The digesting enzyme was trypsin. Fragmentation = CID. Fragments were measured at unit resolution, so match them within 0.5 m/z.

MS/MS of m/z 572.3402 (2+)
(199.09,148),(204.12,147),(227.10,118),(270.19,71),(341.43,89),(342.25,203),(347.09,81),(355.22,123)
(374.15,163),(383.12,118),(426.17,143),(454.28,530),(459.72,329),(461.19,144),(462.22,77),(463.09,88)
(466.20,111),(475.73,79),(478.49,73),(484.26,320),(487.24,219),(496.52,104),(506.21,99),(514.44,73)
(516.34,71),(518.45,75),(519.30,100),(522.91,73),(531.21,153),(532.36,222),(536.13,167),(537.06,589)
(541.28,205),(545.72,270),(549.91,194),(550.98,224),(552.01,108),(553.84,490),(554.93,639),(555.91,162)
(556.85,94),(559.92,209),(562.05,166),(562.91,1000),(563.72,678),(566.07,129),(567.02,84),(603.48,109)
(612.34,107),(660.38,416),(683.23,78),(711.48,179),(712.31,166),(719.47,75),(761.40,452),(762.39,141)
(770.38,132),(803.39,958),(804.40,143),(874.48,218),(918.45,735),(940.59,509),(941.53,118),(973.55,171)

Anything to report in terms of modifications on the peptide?
No, none.

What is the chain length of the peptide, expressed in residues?
Residues: 13.

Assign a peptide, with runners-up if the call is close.
VAVITGAASGIGK
Probability: 0.99

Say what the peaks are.
b(11)+: 940.59
y(9)+: 761.40
y(8)+: 660.38
b(5)+: 484.26
y(6)+: 532.36
y(11)++: 487.24
y(10)+: 874.48
b(6)+: 541.28
y(11)+: 973.55
y(4)+: 374.15
y(2)+: 204.12
y(5)+: 461.19
y(9)+ M+1: 762.39
b(9)+: 770.38
a(4)+: 355.22
b(11)+ M+1: 941.53
b(4)+: 383.12
b(5)-H2O+: 466.20
y(7)+: 603.48
b(7)+: 612.34
y(12)++: 522.91
y(11)-H2O++: 478.49
b(3)+: 270.19

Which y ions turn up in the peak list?
y2, y4, y5, y6, y7, y8, y9, y10, y11 and y12.